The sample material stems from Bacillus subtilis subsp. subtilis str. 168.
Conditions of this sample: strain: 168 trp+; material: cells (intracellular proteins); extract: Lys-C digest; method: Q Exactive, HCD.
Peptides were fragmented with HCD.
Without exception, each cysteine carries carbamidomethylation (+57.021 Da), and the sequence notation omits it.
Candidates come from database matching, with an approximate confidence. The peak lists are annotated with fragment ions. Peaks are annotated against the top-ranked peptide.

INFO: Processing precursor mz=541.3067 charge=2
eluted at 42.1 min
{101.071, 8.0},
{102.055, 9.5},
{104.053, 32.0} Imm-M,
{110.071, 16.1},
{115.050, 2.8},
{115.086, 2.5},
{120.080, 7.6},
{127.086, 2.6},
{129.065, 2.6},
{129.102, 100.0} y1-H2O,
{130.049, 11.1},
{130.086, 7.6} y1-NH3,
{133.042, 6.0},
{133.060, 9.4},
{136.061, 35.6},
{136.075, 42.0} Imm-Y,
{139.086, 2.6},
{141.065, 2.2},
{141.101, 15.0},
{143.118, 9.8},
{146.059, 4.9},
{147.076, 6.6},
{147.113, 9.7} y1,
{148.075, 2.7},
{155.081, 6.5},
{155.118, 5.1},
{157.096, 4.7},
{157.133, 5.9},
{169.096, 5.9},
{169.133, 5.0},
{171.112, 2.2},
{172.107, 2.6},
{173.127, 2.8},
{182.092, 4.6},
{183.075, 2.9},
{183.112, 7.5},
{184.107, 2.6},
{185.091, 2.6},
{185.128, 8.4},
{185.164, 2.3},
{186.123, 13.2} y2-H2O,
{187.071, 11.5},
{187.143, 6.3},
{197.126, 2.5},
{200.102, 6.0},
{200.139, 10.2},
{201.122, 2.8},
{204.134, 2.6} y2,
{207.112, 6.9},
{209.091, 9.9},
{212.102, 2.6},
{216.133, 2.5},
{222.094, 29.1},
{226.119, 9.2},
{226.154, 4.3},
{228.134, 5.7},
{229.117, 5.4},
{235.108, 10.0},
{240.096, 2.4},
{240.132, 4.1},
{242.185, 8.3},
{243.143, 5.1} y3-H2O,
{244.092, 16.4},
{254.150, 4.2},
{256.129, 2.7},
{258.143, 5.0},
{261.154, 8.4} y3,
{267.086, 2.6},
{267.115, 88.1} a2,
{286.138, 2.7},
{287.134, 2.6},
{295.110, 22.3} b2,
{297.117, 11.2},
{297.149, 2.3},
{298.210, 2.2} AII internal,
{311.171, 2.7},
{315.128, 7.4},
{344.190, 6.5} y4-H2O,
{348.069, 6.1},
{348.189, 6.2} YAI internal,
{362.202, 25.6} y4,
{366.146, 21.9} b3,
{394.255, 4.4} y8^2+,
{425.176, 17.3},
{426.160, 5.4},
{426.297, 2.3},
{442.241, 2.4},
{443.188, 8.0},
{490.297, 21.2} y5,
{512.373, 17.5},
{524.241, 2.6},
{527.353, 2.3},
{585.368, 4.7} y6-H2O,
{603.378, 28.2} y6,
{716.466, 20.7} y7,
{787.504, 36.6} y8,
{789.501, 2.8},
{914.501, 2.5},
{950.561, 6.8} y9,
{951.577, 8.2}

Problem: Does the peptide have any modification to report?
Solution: No, there is none to report.

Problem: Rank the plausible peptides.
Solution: MYAIIKTGGK
Estimated confidence: very high

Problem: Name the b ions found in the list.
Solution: b2 and b3.